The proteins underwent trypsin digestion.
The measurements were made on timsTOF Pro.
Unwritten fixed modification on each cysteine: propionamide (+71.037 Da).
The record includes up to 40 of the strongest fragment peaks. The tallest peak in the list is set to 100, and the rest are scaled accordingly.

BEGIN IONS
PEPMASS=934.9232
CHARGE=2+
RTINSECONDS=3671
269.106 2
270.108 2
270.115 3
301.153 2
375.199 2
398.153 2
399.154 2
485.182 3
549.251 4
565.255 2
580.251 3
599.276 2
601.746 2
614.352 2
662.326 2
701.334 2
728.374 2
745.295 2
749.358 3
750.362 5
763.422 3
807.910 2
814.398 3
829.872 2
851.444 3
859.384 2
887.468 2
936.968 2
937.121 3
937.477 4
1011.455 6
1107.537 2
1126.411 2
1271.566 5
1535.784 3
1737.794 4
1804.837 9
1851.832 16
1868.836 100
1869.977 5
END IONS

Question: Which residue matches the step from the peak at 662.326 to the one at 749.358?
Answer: Gap: 87.032 | Match: serine (S) | Residue mass: 87.032

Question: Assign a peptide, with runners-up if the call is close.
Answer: {"MHESLM(+15.99)LFDSICNNK": "99%"}

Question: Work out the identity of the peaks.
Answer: 269.106: b2; 375.199: y3; 398.153: b3; 485.182: b4; 549.251: y4; 580.251: b5-H2O; 662.326: y5; 745.295: b6; 749.358: y6; 1011.455: y8; 1271.566: y10; 1737.794: y14; 1868.836: precursor

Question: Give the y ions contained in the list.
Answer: y3, y4, y5, y6, y8, y10 and y14.

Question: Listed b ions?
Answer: b2, b3, b4 and b6.

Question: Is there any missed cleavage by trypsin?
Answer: The peptide contains none.